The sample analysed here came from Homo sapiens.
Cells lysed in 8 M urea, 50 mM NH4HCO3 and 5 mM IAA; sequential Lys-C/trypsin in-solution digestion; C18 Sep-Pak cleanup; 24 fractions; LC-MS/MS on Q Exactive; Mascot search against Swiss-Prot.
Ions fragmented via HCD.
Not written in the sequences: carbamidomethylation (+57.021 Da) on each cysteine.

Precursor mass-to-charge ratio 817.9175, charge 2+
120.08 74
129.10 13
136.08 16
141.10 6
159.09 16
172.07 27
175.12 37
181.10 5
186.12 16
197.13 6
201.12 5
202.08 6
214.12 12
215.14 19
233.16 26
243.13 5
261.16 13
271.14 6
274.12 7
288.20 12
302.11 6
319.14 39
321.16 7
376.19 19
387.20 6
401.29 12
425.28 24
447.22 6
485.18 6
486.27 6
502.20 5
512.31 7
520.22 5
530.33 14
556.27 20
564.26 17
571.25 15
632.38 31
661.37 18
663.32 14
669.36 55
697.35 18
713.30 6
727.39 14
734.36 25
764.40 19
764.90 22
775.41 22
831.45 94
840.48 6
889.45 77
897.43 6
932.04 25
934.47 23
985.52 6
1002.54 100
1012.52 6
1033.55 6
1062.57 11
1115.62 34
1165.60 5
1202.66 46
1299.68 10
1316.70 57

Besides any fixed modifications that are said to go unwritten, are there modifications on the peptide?
None to report.

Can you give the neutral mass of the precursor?
It comes to 1633.820 Da, via (m/z − 1.00728) × 2.

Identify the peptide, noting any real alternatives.
NGFNSLLNNMELIR, probability 99%

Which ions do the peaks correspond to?
175.12: y1; 288.20: y2; 401.29: y3; 530.33: y4; 661.37: y5; 775.41: y6; 889.45: y7; 1002.54: y8; 1115.62: y9; 1202.66: y10; 1316.70: y11; 172.07: b2; 319.14: b3; 520.22: b5; 985.52: y8-NH3; 1299.68: y11-NH3; 302.11: b3-NH3; 502.20: b5-H2O; 201.12: int. SL; 202.08: int. NS; 215.14: int. EL-CO; 243.13: int. EL; 120.08: Imm-F

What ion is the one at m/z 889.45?
Peak m/z 889.45 -> y7: the last 7 residues (NNMELIR), charge 1+.